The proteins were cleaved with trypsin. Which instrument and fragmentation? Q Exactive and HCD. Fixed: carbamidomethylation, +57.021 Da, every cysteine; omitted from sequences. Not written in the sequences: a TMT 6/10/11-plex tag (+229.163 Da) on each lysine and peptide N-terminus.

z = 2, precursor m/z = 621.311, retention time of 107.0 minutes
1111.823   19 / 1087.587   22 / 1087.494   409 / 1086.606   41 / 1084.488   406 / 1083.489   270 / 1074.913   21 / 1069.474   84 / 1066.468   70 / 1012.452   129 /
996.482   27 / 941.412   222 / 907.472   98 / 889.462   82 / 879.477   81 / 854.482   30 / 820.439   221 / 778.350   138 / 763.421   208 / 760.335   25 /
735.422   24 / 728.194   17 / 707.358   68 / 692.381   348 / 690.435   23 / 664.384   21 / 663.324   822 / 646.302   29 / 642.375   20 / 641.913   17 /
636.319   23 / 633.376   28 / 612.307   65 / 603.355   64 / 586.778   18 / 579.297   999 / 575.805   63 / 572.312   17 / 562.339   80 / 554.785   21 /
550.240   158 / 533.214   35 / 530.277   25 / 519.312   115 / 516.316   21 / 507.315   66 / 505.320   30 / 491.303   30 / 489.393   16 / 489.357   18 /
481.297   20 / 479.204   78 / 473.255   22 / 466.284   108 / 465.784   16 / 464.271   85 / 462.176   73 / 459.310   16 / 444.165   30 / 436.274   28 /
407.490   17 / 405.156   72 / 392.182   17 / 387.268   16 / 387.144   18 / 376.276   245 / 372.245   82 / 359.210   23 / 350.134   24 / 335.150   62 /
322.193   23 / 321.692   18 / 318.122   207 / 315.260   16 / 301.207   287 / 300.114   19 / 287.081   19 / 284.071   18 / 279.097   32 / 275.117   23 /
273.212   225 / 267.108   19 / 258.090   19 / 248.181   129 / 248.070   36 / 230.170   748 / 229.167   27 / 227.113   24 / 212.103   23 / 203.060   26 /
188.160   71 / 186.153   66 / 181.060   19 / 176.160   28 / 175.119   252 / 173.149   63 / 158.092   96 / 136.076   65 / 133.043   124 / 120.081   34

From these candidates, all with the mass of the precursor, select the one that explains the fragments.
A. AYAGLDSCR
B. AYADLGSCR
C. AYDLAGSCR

C fits best. Matched b and y ions per candidate: 8 for A, 10 for B and 14 for C.

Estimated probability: 99%
Marked peaks: 579.297 -> b3, 663.324 -> y6, 230.170 -> cleaved tag, 692.381 -> b4, 301.207 -> b1, 175.119 -> y1, 273.212 -> a1, 941.412 -> y8, 820.439 -> b6, 763.421 -> b5, 318.122 -> y2-17, 550.240 -> y5, 778.350 -> y7, 133.043 -> immonium C(cam), 907.472 -> b7, 158.092 -> y1-17, 464.271 -> b2, 889.462 -> b7-18, 879.477 -> a7, 479.204 -> y4, 462.176 -> y4-17, 405.156 -> y3-17, 136.076 -> immonium Y, 612.307 -> precursor-18(2+), 335.150 -> y2, 248.070 -> int SC, 533.214 -> y5-17, 279.097 -> int YD, 646.302 -> y6-17, 436.274 -> a2, 760.335 -> y7-18, 735.422 -> a5, 664.384 -> a4, 267.108 -> y5-17(2+), 392.182 -> int YDL